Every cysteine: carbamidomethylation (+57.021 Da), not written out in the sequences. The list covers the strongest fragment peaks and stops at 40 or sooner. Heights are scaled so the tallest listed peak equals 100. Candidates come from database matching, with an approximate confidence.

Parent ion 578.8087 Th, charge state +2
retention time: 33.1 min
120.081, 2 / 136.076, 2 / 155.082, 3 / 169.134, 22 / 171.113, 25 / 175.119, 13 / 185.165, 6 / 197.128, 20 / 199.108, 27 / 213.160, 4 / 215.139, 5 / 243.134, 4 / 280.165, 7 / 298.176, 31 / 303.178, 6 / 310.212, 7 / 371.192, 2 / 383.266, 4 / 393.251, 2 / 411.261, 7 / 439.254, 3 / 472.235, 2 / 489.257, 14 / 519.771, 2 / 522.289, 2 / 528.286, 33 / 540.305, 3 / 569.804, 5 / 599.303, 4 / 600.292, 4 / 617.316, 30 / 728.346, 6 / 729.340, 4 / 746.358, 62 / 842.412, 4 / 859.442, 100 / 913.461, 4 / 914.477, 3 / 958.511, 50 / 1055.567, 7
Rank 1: TPVLEQWQR
Posterior probability: 0.99
Could also be: none
Elemental formula: C52H81N15O15; Calculated mass: 1155.6037 Da; Share of listed intensity explained: 97%; Backbone bonds with an ion: 8 of 8
Fragment assignments: y6 859.442, y5 746.358, y7 958.511, y8 2+ 528.286, b3 298.176, y4 617.316, b2 199.108, a2 171.113, PV-CO internal 169.134, PV internal 197.128, y3 489.257, y1 175.119, b3-H2O 280.165, y8 1055.567, b4 411.261, PVL internal 310.212, y5-H2O 728.346, y2 303.178, VL-CO internal 185.165, LE-CO internal 215.139, prec-H2O 2+ 569.804, LE internal 243.134, a4 383.266, VL internal 213.160, y6-NH3 842.412, y4-H2O 599.303, y4-NH3 600.292, PVLE internal 439.254, b5 540.305, y3-NH3 472.235, y8-NH3 2+ 519.771, b5-H2O 522.289, LEQ internal 371.192, b4-H2O 393.251

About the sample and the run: The sample: run type: standard. Spectra were acquired by HCD fragmentation. Origin: chemical peptide synthesis.